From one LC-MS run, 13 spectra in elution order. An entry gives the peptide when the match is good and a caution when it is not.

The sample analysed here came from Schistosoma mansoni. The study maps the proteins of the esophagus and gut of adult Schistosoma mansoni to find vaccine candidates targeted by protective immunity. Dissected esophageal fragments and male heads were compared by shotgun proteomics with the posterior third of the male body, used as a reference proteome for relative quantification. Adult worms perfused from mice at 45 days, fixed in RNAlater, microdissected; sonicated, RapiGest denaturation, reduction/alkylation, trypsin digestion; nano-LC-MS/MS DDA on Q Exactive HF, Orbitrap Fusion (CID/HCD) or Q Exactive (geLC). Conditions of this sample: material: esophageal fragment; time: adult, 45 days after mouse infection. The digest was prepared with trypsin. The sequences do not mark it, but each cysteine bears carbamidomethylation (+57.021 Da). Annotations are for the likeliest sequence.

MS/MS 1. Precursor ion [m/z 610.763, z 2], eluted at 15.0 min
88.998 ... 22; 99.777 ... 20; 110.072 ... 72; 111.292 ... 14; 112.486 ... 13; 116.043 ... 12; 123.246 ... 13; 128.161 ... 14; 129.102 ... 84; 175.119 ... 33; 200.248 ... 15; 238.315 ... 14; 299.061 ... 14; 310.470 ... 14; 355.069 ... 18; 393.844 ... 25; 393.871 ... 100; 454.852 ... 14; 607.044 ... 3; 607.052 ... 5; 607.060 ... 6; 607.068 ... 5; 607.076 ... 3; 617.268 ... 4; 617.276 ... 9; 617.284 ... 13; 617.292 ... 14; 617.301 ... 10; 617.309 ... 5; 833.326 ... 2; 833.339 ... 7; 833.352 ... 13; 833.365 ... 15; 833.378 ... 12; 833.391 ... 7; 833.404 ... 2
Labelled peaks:
175.119	y1
617.292	y5
833.365	y7
110.072	Imm-H
Interpretation: YSHTDSPEER
Conf.: good
Backbone bonds with an ion: 3 of 9 | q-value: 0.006 | Taxon: Schistosoma mansoni | Measured neutral mass: 1219.511 Da

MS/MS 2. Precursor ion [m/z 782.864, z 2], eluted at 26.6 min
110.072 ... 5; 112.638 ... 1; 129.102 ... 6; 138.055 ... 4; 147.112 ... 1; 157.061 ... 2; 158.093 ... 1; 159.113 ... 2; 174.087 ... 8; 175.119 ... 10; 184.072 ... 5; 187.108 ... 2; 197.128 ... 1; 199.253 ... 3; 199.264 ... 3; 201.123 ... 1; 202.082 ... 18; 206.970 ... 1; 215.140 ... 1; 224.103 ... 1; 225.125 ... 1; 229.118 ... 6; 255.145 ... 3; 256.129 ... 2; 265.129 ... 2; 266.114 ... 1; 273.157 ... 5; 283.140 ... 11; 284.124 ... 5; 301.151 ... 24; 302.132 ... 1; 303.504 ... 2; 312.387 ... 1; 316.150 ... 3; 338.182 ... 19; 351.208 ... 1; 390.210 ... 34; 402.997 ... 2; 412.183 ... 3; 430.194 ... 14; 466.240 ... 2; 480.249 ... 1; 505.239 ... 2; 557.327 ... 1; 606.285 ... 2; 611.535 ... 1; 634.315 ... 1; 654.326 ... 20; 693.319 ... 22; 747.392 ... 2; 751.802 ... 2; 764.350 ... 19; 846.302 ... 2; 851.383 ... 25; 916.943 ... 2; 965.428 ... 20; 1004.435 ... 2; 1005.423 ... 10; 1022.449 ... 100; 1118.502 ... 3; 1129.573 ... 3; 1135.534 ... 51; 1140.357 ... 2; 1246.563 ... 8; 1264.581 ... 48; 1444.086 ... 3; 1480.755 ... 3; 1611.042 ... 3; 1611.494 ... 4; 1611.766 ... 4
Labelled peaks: -
Interpretation: unknown
Measured neutral mass: 1563.713 Da

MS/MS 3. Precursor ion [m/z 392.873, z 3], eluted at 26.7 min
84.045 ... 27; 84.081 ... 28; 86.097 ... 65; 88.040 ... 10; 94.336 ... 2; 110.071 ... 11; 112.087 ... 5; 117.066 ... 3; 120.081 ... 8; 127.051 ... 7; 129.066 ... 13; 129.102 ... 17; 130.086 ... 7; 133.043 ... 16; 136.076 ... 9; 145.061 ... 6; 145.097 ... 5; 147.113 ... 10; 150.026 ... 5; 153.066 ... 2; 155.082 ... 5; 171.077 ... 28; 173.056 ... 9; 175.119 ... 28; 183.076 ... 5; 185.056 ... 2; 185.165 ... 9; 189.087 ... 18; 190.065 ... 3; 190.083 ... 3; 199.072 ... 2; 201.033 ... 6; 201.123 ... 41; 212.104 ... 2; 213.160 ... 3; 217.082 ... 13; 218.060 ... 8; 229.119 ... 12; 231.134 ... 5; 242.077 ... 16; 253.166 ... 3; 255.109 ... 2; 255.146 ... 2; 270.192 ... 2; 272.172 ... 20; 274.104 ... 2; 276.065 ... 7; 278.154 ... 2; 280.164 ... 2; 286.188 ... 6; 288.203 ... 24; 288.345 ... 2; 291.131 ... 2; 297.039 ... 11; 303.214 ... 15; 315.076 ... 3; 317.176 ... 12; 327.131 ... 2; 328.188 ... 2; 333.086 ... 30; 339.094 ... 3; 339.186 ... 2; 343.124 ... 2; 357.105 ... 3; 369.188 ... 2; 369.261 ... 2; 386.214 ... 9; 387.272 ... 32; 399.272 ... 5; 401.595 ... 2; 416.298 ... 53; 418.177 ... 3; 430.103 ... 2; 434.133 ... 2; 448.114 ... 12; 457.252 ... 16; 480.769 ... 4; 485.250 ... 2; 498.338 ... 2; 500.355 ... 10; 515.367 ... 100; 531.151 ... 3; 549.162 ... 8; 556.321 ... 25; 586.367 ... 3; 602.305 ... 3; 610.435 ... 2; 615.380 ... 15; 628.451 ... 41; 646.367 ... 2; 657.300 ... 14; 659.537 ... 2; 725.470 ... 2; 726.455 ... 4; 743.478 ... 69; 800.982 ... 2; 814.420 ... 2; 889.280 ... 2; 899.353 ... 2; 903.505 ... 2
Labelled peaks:
147.113	y1
303.214	y2
416.298	y3
515.367	y4
628.451	y5
743.478	y6
903.505	y7
480.769	y8²⁺
217.082	b2
274.104	b3
434.133	b4
549.162	b5
129.102	y1-H2O
130.086	y1-NH3
286.188	y2-NH3
399.272	y3-NH3
498.338	y4-NH3
725.470	y6-H2O
726.455	y6-NH3
199.072	b2-H2O
531.151	b5-H2O
189.087	a2
328.188	int DIV
333.086	int DGC
369.261	int VIR
448.114	int DGCD
84.081	Imm-K-NH3
86.097	Imm-L/I
88.040	Imm-D
112.087	Imm-R-NH3
133.043	Imm-C(cam)
Interpretation: TDGCDIVIRK
Conf.: firm
Backbone bonds with an ion: 8 of 9 | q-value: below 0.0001 | Taxon: Schistosoma mansoni | Measured neutral mass: 1175.597 Da

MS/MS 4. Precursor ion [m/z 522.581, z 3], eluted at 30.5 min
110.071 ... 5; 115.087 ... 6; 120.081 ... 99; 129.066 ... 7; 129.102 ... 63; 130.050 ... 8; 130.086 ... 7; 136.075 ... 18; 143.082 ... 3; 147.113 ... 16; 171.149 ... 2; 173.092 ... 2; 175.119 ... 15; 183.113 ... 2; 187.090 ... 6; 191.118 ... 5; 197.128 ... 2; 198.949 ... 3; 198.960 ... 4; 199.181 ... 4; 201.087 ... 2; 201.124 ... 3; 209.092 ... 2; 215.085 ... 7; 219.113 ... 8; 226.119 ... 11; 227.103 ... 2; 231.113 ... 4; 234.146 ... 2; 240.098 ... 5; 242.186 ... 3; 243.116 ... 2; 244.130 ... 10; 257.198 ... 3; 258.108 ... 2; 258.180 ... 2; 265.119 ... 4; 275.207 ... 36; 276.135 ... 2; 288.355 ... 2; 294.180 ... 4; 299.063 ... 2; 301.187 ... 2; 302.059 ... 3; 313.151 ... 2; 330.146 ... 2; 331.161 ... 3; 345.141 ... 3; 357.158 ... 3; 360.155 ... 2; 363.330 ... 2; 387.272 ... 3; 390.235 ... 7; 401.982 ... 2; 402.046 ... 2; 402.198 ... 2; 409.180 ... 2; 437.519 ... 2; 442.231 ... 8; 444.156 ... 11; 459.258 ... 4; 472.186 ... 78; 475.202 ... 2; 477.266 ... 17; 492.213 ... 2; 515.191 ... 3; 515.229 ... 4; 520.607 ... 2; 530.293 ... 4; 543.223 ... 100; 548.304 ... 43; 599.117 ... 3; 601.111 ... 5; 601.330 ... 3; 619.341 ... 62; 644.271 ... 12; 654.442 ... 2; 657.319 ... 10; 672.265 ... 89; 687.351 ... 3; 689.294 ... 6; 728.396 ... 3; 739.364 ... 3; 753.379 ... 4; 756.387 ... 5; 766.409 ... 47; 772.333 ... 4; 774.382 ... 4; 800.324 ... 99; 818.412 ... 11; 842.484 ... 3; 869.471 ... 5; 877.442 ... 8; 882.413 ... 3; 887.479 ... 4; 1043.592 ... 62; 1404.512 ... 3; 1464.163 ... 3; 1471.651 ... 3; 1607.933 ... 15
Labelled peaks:
147.113	y1
619.341	y5
766.409	y6
800.324	b7
129.102	y1-H2O
130.086	y1-NH3
242.186	y2-H2O
601.330	y5-H2O
110.071	Imm-H
120.081	Imm-F
Interpretation: DPTSHDFFIDMLK
Conf.: speculative
Measured neutral mass: 1564.721 Da

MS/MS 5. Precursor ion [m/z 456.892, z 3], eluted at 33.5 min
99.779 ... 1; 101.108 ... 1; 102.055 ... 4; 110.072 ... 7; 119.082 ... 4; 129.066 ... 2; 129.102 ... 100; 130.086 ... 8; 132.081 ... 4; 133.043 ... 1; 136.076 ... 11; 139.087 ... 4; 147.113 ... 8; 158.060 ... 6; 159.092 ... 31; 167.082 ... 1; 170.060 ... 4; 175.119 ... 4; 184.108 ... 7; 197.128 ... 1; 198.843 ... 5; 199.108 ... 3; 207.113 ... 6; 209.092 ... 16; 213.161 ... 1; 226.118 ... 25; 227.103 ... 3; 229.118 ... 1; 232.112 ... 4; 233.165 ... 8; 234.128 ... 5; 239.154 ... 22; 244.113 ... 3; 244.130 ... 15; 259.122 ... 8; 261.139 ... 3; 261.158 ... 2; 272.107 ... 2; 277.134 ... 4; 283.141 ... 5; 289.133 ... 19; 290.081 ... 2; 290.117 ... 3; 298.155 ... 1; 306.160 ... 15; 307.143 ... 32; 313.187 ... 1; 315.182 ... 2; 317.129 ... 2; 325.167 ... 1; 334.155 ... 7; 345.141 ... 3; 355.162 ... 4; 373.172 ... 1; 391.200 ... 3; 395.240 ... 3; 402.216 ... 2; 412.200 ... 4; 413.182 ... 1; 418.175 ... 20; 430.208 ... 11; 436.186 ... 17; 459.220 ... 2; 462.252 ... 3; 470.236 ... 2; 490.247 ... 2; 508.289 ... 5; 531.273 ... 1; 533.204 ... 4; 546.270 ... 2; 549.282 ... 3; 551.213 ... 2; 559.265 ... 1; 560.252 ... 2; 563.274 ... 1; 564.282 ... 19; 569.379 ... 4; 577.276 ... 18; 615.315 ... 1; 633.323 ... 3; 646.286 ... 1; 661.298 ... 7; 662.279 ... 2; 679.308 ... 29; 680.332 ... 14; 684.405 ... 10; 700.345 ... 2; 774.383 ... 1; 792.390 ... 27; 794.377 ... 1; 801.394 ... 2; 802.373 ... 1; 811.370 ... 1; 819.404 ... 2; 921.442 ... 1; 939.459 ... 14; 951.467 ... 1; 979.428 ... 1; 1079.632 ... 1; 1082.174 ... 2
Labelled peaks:
147.113	y1
307.143	y2
436.186	y3
564.282	y4
679.308	y5
792.390	y6
939.459	y7
470.236	y7²⁺
563.274	y8²⁺
244.130	b2
430.208	b3
577.276	b4
129.102	y1-H2O
130.086	y1-NH3
289.133	y2-H2O
290.117	y2-NH3
418.175	y3-H2O
546.270	y4-H2O
661.298	y5-H2O
662.279	y5-NH3
774.383	y6-H2O
921.442	y7-H2O
226.118	b2-H2O
227.103	b2-NH3
412.200	b3-H2O
413.182	b3-NH3
559.265	b4-H2O
560.252	b4-NH3
402.216	a3
549.282	a4
229.118	int ID
233.165	int FI-CO
261.158	int FI
290.081	int EC
306.160	int WF-CO
315.182	int KW
334.155	int WF
355.162	int DKE-H2O
373.172	int DKE
462.252	int KWF
533.204	int DKEC
101.108	Imm-K
102.055	Imm-E
133.043	Imm-C(cam)
159.092	Imm-W
Interpretation: DKWFIDKECK
Conf.: firm
Backbone bonds with an ion: 8 of 9 | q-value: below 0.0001 | Measured neutral mass: 1367.654 Da

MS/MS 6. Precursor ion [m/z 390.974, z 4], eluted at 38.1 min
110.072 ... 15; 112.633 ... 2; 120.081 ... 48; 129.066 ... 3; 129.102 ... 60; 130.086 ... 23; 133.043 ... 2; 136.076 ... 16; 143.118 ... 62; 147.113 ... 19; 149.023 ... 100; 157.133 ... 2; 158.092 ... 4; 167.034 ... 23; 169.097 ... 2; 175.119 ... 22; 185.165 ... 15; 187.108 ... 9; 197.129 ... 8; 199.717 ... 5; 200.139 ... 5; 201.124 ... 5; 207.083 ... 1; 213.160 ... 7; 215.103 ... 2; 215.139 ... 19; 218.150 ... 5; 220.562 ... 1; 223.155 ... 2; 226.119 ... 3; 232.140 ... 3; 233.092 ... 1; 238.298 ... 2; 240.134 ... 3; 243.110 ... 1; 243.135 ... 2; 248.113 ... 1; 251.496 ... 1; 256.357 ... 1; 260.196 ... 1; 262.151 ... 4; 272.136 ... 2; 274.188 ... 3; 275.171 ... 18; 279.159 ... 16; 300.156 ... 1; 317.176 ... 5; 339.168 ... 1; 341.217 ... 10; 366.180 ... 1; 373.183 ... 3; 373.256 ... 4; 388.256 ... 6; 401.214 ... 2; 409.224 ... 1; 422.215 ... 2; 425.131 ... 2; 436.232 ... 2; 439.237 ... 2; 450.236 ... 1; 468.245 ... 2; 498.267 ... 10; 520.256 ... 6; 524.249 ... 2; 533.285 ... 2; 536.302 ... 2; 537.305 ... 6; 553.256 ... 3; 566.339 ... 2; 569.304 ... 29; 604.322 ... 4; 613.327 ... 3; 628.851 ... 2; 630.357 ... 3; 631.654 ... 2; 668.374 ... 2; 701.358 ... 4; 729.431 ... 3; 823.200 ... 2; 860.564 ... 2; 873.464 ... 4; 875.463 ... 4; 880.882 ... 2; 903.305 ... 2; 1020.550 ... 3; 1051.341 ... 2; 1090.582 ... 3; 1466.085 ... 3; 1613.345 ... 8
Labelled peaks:
147.113	y1
218.150	y2
275.171	y3
388.256	y4
630.357	y6
1020.550	y9
300.156	b3
129.102	y1-H2O
130.086	y1-NH3
200.139	y2-H2O
201.124	y2-NH3
613.327	y6-NH3
143.118	a2
120.081	Imm-F
Interpretation: GIELKDKFQNIGAK
Conf.: good
Backbone bonds with an ion: 7 of 13 | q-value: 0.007 | Measured neutral mass: 1559.867 Da

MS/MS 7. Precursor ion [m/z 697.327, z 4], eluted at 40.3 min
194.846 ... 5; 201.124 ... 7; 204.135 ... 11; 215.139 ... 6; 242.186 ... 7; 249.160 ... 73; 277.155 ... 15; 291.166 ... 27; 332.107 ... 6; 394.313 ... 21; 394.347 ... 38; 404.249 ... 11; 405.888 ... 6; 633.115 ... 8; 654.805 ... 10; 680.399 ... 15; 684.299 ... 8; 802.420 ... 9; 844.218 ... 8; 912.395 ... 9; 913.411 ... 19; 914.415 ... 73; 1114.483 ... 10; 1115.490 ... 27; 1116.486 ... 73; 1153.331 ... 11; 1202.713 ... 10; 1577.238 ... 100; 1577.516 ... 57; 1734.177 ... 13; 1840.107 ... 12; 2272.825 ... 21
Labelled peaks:
204.135	y2
291.166	y3
404.249	y4
680.399	y6
215.139	b2
Interpretation: LTDDSNKDNGDM[+15.9949]ADKLNQDYLLSGK
Conf.: tentative
Measured neutral mass: 2785.279 Da

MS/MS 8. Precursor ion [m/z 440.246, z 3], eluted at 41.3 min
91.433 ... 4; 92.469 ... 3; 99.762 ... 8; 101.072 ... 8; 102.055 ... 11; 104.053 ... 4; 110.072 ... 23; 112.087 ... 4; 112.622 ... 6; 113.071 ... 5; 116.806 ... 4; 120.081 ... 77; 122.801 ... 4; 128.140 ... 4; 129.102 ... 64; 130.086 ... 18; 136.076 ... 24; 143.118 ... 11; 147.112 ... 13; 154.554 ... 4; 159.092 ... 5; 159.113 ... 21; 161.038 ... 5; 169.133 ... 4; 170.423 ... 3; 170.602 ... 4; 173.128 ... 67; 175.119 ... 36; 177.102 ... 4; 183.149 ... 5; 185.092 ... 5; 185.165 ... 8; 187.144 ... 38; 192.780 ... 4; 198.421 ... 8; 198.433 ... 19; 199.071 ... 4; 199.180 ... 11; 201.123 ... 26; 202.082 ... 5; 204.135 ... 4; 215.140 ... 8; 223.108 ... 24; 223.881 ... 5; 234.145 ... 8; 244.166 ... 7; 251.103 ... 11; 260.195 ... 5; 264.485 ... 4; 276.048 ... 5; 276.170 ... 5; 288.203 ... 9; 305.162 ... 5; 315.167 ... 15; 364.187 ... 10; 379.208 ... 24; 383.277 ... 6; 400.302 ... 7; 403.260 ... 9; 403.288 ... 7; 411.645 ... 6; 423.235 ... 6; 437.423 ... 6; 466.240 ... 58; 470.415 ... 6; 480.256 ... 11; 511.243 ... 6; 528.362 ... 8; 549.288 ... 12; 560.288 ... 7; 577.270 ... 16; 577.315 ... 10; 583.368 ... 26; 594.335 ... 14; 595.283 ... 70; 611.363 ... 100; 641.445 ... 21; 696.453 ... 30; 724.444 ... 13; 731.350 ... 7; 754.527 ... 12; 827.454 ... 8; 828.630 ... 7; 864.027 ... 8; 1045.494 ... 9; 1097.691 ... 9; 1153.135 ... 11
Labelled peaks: -
Interpretation: unknown
Measured neutral mass: 1317.716 Da

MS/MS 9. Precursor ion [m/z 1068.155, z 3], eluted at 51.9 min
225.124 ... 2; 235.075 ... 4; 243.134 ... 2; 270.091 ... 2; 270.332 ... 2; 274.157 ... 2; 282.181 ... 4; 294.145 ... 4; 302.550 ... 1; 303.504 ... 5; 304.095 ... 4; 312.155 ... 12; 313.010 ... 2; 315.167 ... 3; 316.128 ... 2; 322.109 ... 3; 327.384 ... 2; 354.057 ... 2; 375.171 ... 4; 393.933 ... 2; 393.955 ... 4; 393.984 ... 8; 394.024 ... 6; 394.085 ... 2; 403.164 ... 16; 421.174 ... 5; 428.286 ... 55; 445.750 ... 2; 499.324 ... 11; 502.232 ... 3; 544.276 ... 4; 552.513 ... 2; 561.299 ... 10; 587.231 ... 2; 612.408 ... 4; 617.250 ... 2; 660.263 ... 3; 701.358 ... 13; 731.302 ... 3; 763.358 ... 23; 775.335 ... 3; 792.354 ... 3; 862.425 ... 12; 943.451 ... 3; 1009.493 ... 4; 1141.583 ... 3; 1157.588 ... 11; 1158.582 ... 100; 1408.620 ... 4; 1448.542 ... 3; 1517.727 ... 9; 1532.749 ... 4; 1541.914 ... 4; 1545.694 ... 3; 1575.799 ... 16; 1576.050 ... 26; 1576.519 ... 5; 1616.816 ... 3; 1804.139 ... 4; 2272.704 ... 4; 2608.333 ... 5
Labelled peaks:
561.299	y5
763.358	y7
862.425	y8
1009.493	y9
243.134	b2
544.276	y5-NH3
225.124	b2-H2O
312.155	b3-H2O
Interpretation: EISLNSVSDTYGHSTIM[+15.9949]NNNFVSDSNNVK
Conf.: tentative
Measured neutral mass: 3201.443 Da

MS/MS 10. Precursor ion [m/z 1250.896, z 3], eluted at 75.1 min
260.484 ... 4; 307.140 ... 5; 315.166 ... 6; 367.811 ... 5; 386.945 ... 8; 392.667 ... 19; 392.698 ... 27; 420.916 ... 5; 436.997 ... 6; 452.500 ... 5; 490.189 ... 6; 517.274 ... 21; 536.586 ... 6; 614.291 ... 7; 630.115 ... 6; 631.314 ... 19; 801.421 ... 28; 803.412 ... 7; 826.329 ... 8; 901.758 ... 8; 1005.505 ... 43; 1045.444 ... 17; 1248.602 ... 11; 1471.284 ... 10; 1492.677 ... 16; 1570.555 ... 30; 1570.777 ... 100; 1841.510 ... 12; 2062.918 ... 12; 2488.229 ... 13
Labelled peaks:
517.274	y5
631.314	y6
801.421	y8
1005.505	y10
1248.602	y12
1045.444	b10
315.166	y3-NH3
614.291	y6-NH3
392.698	y8-NH3²⁺
490.189	int WSTD
Interpretation: VGWSTDDGNLIIGTDQYGFGYGADNEGFGLNGQQGK
Conf.: tentative
Measured neutral mass: 3749.666 Da

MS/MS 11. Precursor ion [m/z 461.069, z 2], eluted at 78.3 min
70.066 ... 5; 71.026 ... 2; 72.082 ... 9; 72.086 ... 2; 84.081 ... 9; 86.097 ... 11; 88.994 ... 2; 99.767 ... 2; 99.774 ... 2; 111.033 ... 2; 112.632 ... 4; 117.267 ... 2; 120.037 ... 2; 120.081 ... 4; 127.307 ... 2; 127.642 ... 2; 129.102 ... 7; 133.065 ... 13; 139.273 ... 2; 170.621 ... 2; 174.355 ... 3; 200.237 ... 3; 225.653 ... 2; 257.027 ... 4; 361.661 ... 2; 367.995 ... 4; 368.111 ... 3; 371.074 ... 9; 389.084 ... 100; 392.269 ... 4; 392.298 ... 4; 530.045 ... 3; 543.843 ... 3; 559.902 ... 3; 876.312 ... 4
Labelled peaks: -
Interpretation: unknown
Measured neutral mass: 920.123 Da

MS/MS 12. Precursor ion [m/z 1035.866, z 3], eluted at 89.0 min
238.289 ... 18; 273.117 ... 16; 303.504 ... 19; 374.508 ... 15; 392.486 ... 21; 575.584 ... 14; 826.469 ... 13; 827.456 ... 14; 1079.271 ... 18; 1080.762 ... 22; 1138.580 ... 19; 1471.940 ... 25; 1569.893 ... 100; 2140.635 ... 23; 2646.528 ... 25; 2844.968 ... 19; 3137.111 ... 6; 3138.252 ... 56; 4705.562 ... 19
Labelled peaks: -
Interpretation: no reliable match
Measured neutral mass: 3104.576 Da

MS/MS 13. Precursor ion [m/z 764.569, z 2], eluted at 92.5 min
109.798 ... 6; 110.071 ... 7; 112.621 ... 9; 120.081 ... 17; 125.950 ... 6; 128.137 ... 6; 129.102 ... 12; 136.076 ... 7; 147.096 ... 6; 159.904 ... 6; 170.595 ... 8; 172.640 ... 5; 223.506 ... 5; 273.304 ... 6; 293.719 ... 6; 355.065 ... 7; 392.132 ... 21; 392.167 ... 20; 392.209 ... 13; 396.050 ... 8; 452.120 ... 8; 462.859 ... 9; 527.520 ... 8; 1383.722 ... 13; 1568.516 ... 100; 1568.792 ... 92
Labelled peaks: -
Interpretation: unknown
Measured neutral mass: 1527.123 Da